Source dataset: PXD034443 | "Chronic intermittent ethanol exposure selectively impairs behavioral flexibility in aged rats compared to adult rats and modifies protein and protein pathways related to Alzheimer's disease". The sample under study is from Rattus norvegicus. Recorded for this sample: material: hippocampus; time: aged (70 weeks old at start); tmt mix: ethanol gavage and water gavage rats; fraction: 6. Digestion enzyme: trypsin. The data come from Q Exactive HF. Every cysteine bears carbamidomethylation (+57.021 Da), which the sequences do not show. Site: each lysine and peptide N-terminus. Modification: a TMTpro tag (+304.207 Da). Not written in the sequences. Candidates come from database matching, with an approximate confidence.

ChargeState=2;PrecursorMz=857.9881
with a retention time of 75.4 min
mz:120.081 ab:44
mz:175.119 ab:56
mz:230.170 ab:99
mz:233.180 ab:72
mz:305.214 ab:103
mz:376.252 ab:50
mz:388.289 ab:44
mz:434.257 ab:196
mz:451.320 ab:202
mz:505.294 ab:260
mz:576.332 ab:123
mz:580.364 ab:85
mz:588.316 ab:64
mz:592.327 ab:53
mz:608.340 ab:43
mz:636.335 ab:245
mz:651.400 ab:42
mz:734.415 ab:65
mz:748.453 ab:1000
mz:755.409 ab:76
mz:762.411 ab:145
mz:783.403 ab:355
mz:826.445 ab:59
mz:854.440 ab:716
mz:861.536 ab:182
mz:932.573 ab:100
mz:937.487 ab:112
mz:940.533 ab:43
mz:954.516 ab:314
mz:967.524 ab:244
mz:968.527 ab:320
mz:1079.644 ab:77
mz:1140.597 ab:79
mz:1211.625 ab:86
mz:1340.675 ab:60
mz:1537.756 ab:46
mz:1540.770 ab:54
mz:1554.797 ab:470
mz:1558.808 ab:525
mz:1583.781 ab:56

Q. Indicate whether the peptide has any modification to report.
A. No reportable modification.

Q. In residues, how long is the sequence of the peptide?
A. Peptide length = 10 residues.

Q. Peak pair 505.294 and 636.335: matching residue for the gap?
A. The two peaks differ by 131.041; this matches methionine (M), residue mass 131.040.

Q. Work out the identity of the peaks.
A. immonium F at 120.081 | intact tag at 305.214 | b1 at 434.257 | y1 at 451.320 | b2 at 505.294 | y2 at 580.364 | a3 at 608.340 | b3 at 636.335 | y3 at 651.400 | y4 at 748.453 | a4 at 755.409 | b4 at 783.403 | a5 at 826.445 | b5 at 854.440 | y5 at 861.536 | y6 at 932.573 | b6 at 967.524 | y7 at 1079.644

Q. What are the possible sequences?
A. EAMFALPAEK - 0.99
Likely interfering peptide: AEAWPPAQISWR, 2+, precursor 858.46. Ions: y1 at 175.119 | b3 at 576.332 | b4 at 762.411 | y8 at 954.516 | y9 at 1140.597 | y10 at 1211.625 | y11 at 1340.675